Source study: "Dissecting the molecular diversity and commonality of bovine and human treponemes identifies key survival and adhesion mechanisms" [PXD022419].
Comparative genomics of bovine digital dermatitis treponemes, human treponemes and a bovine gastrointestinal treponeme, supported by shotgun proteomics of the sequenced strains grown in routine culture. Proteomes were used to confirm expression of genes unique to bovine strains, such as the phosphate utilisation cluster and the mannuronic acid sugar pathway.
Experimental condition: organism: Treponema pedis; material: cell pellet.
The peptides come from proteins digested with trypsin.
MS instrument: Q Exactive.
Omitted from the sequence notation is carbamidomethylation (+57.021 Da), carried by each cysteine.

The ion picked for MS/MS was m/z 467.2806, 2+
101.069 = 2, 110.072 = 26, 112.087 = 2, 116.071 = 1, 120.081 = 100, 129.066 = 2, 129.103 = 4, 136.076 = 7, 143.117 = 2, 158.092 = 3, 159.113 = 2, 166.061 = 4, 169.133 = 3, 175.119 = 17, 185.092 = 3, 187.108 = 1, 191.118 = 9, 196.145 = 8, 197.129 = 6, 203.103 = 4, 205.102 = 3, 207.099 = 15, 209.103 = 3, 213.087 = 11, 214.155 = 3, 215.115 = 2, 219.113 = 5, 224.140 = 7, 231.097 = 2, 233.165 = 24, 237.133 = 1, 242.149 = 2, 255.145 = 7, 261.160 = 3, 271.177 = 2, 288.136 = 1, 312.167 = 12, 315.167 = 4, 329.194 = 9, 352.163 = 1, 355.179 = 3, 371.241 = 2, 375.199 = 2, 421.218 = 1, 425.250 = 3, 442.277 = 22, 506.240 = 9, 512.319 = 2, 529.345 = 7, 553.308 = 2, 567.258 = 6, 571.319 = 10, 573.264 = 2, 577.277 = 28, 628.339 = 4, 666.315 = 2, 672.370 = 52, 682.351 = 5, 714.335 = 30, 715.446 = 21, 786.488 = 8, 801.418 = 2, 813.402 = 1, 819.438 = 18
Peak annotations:
175.119	y1
529.345	y4
715.446	y6
786.488	y7
219.113	b2
158.092	y1-17
271.177	y2-17
512.319	y4-17
288.136	b3-18
191.118	a2
315.167	internal SVQ
112.087	imm(R-17)
120.081	imm(F)
What it could be:
  FASVQIIR | 0.99
Elemental formula: C43H72N12O11 | Calculated mass: 932.5444 Da | Precursor mass error: +2.5 ppm | Bond coverage: 4 of 7 | Protein match: Ankyrin repeat-containing protein (TPE_0240, S6A2J8) | Location: 886-893 | Neutral mass: 932.547 Da | Residues whose order the peaks leave open: S3-V4, Q5-I7
Apparently also in the isolation window: QLMPDVHAMAER, charge 3, m/z 466.56; its peaks: b2 242.149, y3 375.199, y4 506.240, y5 577.277, y6 714.335, y7 813.402